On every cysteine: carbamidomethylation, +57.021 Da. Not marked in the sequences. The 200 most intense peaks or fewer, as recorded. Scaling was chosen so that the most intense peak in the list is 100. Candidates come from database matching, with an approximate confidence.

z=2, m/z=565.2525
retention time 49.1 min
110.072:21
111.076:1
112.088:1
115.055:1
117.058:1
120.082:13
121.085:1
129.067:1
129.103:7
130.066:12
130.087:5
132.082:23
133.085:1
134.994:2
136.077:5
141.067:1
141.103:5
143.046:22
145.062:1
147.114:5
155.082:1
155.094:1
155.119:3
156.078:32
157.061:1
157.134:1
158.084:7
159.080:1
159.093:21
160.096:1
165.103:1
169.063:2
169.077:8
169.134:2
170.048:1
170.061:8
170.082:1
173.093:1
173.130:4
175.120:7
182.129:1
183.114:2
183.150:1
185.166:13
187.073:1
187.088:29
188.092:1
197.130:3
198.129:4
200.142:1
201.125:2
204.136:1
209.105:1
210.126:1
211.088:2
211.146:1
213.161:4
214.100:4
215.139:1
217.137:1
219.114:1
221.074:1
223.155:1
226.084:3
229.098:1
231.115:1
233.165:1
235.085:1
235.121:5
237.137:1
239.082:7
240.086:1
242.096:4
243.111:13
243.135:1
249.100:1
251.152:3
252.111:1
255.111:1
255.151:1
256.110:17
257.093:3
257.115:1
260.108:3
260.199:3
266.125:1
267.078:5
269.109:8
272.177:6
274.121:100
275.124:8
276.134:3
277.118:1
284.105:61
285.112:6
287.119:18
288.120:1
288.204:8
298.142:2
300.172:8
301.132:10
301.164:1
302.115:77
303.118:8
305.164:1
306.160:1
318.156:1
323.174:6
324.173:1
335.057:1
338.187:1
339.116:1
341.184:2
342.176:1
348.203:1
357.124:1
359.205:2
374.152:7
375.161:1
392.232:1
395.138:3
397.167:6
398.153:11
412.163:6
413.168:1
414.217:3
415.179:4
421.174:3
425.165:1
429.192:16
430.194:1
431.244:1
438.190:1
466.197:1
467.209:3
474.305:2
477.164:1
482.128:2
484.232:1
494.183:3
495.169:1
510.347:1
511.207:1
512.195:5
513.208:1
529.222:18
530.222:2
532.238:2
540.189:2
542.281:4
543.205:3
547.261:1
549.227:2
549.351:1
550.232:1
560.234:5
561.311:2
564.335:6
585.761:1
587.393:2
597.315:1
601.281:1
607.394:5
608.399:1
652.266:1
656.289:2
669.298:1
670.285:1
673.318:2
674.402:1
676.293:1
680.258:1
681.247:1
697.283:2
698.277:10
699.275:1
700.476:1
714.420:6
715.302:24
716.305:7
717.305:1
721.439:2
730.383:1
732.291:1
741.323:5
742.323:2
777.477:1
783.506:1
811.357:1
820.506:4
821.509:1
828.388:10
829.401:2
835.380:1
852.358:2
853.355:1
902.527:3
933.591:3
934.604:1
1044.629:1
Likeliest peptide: DWIWNQMH
Reliability: 99%
PTMs: none
Elemental formula: C52H68N14O13S
Calculated mass: 1128.4811 Da
Precursor mass error: +8.3 ppm
Matched intensity: 54%
Cleavages seen: 6 of 7
Taxon: Homo sapiens
Measured neutral mass: 1128.490 Da
Labelled peaks:
156.078  y1
287.119  y2
415.179  y3
529.222  y4
715.302  y5
828.388  y6
302.115  b2
601.281  b4
269.109  y2-18
397.167  y3-18
398.153  y3-17
512.195  y4-17
698.277  y5-17
811.357  y6-17
284.105  b2-18
274.121  a2
243.111  int. NQ
260.108  int. QM
272.177  int. WI-28
300.172  int. WI
301.132  int. WN
374.152  int. NQM
414.217  int. IWN
429.192  int. WNQ
560.234  int. WNQM
110.072  immonium H
159.093  immonium W
111.076  immonium H M+1
160.096  immonium W M+1
275.124  a2 M+1
288.120  y2 M+1
303.118  b2 M+1
430.194  int. WNQ M+1
530.222  y4 M+1
699.275  y5-17 M+1
716.305  y5 M+1
717.305  y5 M+2

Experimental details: organism=Homo sapiens. Fragmentation by HCD.